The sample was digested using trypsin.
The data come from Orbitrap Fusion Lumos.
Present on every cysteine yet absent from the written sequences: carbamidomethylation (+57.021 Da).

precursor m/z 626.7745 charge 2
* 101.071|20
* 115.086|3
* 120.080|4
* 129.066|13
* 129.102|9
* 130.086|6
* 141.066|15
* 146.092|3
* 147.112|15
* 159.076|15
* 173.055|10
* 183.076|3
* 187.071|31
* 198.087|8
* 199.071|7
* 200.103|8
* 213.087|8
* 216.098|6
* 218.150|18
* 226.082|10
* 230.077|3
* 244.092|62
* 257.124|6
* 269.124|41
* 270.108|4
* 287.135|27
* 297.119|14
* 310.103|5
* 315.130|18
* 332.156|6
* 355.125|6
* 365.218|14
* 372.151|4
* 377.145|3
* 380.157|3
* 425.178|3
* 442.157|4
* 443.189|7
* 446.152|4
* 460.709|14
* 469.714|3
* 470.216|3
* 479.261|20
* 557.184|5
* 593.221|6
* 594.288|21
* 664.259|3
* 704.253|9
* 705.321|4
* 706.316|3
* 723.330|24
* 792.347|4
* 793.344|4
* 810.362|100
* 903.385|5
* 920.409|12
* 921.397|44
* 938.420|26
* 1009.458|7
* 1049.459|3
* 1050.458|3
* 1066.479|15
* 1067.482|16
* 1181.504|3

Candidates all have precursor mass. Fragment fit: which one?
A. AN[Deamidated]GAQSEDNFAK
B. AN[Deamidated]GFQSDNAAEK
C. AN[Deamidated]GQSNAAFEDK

Candidate A: AN[Deamidated]GAQSEDNFAK.

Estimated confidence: 0.99
Annotated peaks: 101.07 immonium Q | 120.08 immonium F | 129.07 int. GA | 129.10 y1-H2O | 130.09 y1-NH3 | 147.11 y1 | 159.08 a2 | 173.06 int. N[Deamidated]G | 187.07 b2 | 200.10 int. AQ | 216.10 a3 | 218.15 y2 | 226.08 b3-H2O | 230.08 int. DN | 244.09 b3 | 257.12 int. GAQ | 287.14 a4 | 297.12 b4-H2O | 315.13 b4 | 365.22 y3 | 372.15 int. N[Deamidated]GAQ | 377.15 int. DNF | 425.18 b5-H2O | 443.19 b5 | 446.15 int. SEDN | 460.71 y8-H2O(2+) | 469.71 y8(2+) | 470.22 y8(2+) iso1 | 479.26 y4 | 594.29 y5 | 705.32 y6-H2O | 723.33 y6 | 792.35 y7-H2O | 810.36 y7 | 920.41 y8-H2O | 921.40 y8-NH3 | 938.42 y8 | 1009.46 y9 | 1049.46 y10-NH3 | 1050.46 y10-NH3 iso1 | 1066.48 y10 | 1067.48 y10 iso1 | 1181.50 y11